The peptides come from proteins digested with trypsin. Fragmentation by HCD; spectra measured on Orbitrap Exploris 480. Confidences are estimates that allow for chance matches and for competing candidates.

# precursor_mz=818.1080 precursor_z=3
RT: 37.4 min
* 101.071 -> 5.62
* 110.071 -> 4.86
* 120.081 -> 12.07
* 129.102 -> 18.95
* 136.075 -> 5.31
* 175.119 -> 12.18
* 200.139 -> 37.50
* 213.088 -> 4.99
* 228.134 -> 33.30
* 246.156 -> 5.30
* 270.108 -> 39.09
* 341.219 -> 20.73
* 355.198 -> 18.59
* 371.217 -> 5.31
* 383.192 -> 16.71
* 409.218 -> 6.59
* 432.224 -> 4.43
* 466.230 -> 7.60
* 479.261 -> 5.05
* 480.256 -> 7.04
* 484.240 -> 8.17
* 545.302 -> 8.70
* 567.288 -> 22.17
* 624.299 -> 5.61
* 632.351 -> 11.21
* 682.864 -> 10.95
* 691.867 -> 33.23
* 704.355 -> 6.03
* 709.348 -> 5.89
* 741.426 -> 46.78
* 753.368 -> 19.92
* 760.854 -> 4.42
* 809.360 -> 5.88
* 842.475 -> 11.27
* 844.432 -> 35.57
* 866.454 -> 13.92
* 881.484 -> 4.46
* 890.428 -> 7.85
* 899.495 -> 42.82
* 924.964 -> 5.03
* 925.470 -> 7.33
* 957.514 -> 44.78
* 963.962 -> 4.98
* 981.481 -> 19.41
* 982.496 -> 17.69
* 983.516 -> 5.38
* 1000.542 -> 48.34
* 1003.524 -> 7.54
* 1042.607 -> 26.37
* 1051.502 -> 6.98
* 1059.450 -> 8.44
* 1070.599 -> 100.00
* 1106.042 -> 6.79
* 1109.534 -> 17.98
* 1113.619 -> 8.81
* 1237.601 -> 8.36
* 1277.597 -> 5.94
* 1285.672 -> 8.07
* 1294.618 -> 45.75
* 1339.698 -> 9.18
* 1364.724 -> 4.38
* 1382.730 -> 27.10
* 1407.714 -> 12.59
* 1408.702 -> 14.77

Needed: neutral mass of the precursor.
In daltons, 2451.302, from (m/z − 1.00728) × 3.

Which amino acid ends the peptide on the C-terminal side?
R (arginine).

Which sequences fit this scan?
RVQFTPDLLPGDITGTPVLQER, 90%

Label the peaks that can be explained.
b9+ (1070.599), y9+ (1000.542), y6+ (741.426), b8+ (957.514), y8+ (899.495), internal PGD (270.108), b7+ (844.432), y13++ (691.867), y13+ (1382.730), a9+ (1042.607), internal GTPV (355.198), internal LPGD (383.192), y1+ (175.119), b2-NH3++ (120.081), y7+ (842.475), b5+ (632.351), y13-H2O++ (682.864), b12+ (1339.698), y10+ (1113.619), y4+ (545.302), internal PGDIT (484.240), y12+ (1285.672), imm. Q (101.071), y9-NH3+ (983.516), y6++ (371.217), b8++ (479.261), internal PD (213.088), y8-H2O+ (881.484), y3+ (432.224), y13-H2O+ (1364.724)
Likely co-fragmented peptide: NLLGQQDLWSAYAR/2 at m/z 817.92, with b2+ (228.134), y2+ (246.156), b3+ (341.219), y3+ (409.218), y4+ (480.256), y5+ (567.288), y6+ (753.368), y7+ (866.454), y8+ (981.481), y9+ (1109.534), y10+ (1237.601), y11+ (1294.618)